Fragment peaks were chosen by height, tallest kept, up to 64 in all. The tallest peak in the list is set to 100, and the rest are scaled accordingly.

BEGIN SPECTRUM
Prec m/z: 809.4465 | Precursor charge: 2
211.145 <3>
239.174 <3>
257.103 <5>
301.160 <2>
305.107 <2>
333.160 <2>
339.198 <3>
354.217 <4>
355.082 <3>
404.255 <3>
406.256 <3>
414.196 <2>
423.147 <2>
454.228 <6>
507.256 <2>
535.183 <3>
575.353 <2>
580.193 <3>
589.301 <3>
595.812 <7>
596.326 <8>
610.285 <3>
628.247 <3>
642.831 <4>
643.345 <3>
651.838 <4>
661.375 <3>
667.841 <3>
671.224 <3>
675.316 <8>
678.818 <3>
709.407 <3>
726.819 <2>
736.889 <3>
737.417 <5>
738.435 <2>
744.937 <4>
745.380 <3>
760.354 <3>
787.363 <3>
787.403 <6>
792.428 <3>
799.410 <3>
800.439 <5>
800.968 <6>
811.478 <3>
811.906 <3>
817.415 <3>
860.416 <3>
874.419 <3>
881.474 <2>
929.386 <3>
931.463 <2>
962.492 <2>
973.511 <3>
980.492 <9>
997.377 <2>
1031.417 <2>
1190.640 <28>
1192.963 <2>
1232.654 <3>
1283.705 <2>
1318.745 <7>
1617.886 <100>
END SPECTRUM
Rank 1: EAVKPLQDYGISVAK 0.99
Modified residues: none | Explained intensity: 52% | Bonds covered: 7 of 14 | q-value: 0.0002 | Protein: Thioredoxin domain-containing protein 16 (Txndc16, Q7TN22) | Protein positions: 68-82 | Precursor neutral mass: 1616.878 Da
Ions assigned: {"404.255": "y4", "454.228": "int PLQD", "642.831": "b12-NH3++", "709.407": "y13++", "737.417": "y7", "744.937": "y14++", "800.439": "precursor-H2O++", "881.474": "b8", "962.492": "y9-H2O", "980.492": "y9", "1190.640": "y11", "1318.745": "y12", "1617.886": "precursor"}

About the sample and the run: Derived from Mus musculus. Recorded for this sample: material: sperm from caudal epididymis; time: 8 weeks old; multiplexed genotypes: Tmem232 knockout and wild type. Proteolytic enzyme: trypsin. Tandem mass spectra were obtained on timsTOF Pro. Fragment m/z values are singly charged equivalents where a charge could be assigned, and as recorded otherwise.